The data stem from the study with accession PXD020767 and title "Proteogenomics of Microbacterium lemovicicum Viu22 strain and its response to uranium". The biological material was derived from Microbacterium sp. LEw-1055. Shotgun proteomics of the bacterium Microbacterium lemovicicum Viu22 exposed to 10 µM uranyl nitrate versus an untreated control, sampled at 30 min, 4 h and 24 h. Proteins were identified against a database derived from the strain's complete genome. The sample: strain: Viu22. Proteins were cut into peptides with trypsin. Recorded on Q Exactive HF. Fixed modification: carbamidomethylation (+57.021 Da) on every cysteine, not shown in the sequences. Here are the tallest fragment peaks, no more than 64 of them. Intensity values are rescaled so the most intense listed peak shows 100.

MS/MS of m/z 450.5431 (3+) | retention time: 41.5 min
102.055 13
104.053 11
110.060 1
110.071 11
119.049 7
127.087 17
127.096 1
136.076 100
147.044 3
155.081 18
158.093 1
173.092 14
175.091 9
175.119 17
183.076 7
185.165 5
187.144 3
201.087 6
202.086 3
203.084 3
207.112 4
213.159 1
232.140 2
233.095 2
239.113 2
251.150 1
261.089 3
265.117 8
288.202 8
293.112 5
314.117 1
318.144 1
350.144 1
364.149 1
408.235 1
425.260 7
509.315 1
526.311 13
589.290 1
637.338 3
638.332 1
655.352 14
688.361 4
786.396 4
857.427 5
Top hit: EAYEAMETHLR
Assignment confidence: confident, 99%
Modifications: none
Formula: C57H88N16O20S
Monoisotopic mass: 1348.6082 Da
Share of listed intensity explained: 79%
Backbone bonds with an ion: 9 of 10
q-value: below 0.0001
Order taken from the database: E1-A2
Ions assigned:
  102.055 a1
  104.053 imm M
  110.071 imm H
  136.076 imm Y
  158.093 y1-17
  173.092 a2
  175.091 int AM-28
  175.119 y1
  183.076 b2-18
  201.087 b2
  203.084 int AM
  233.095 int ME-28
  239.113 int TH
  251.150 int HL
  261.089 int ME
  265.117 int YE-28
  288.202 y2
  293.112 int YE
  364.149 b3
  408.235 y3-17
  425.260 y3
  526.311 y4
  637.338 y5-18
  638.332 y5-17
  655.352 y5
  786.396 y6
  857.427 y7